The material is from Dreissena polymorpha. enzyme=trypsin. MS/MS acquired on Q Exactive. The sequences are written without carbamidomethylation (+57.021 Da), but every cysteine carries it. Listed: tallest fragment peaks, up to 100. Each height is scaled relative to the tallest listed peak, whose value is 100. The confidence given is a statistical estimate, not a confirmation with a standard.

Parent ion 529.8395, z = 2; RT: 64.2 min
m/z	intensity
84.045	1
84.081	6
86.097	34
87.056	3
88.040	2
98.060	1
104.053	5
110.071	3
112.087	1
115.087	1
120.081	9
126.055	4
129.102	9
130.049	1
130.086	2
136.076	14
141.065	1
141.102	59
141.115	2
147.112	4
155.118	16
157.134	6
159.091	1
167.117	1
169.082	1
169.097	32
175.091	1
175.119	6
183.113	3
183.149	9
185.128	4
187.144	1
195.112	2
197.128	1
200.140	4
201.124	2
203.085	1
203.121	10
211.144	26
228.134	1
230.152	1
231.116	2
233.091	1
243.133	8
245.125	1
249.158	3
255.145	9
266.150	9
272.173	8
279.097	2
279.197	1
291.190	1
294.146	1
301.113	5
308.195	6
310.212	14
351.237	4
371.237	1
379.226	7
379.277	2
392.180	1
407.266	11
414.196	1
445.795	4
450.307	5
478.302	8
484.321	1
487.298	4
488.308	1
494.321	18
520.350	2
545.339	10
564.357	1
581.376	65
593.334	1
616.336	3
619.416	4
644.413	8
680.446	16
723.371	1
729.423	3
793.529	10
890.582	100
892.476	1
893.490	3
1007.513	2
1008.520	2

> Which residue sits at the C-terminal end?
R, arginine.

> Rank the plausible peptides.
APPLVPLVPR
Confidence in the match: firm

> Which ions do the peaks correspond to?
86.097,immonium L/I
112.087,immonium R-17
141.102,a2
167.117,int PP-28
169.097,b2
175.119,y1
183.149,int PL-28
195.112,int PP
197.128,int VP
211.144,int PL
255.145,y2-17
266.150,b3
272.173,y2
291.190,y5(2+)
308.195,int PPL
310.212,int PLV
371.237,y3
407.266,int PPLV
445.795,y8(2+)
450.307,a5
478.302,b5
484.321,y4
494.321,y9(2+)
520.350,int PLVPL
581.376,y5
619.416,int PLVPLV
680.446,y6
793.529,y7
890.582,y8

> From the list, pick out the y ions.
y1, y2, y3, y4, y5, y6, y7, y8 and y9.

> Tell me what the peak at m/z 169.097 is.
The ion b2 gives the peak at m/z 169.097; it corresponds to the first 2 residues (AP), charge 1+.

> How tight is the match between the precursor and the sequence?
m/z calculated: 529.8397. Resulting error: -0.3 ppm.